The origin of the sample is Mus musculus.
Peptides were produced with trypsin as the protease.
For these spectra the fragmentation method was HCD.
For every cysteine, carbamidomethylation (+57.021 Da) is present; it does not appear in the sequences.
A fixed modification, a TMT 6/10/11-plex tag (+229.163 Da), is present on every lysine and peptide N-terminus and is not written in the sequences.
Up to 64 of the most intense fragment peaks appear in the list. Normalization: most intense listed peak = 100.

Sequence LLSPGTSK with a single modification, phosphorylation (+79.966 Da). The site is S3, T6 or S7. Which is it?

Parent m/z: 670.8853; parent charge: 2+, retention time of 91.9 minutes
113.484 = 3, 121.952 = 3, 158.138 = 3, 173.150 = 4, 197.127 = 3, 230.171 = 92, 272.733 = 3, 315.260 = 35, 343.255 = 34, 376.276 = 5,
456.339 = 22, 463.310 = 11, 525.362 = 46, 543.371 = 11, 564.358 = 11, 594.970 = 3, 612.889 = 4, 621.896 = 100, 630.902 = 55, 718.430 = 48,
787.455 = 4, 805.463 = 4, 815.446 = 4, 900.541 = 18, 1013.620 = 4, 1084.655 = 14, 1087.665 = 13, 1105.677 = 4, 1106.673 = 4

The position is S3, as in LLS[Phospho]PGTSK. Checked against y3 at 564.358 and y5 at 718.430: S3 fits, no fit for T6. y2 at 463.310, y3 at 564.358 and y5 at 718.430 will fit S3 but will not fit S7.

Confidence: near certain, 99%
What each peak is: y1 at 376.276; y2 at 463.310; y3 at 564.358; y5 at 718.430; b1 at 343.255; b2 at 456.339; y6-98 at 787.455; y7-98 at 900.541; b3-98 at 525.362; a1 at 315.260; precursor-98(2+) at 621.896; intact tag at 230.171